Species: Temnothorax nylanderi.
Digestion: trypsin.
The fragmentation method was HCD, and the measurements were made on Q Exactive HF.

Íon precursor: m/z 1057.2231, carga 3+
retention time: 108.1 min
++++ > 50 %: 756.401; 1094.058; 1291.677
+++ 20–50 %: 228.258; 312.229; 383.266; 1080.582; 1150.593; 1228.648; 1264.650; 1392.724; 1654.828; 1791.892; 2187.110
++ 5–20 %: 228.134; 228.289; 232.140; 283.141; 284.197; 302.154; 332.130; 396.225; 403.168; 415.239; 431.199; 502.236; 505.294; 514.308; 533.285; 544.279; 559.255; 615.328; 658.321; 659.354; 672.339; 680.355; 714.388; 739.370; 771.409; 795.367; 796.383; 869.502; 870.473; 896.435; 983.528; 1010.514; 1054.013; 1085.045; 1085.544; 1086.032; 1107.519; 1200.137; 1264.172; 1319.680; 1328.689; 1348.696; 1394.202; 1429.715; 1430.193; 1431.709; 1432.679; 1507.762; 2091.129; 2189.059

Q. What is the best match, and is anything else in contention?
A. VLVAMEAGVIPANLHFDTPNPNIPALNEGR, probability 99%

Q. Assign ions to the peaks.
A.
228.13  int NL
232.14  y2
283.14  int PAN
284.20  int LVA
302.15  int VAM
312.23  b3
332.13  int AME
383.27  b4
396.23  int IPAN
403.17  int AMEA
415.24  int LVAM
431.20  int VAME
514.31  b5
533.29  int PANLH
659.35  y6
680.36  int PANLHF
714.39  b7
739.37  y7-NH3
756.40  y7
771.41  b8
870.47  b9
896.44  y16 2+
983.53  y9
1080.58  y10
1085.05  b21-H2O 2+
1085.54  b21-NH3 2+
1094.06  b21 2+
1150.59  y21 2+
1200.14  y22 2+
1228.65  y23 2+
1264.17  y24 2+
1291.68  y12
1319.68  y25-H2O 2+
1328.69  y25 2+
1392.72  y13
1394.20  y26 2+
1429.72  y27 2+
1507.76  y14
1654.83  y15
1791.89  y16
2187.11  b21

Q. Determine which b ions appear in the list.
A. b3, b4, b5, b7, b8, b9 and b21.

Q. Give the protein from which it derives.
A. Fatty acid synthase (LOC112456262, A0A6J1PYK4, Temnothorax curvispinosus), residues 370 to 399 (other genes whose proteins hold it: 1).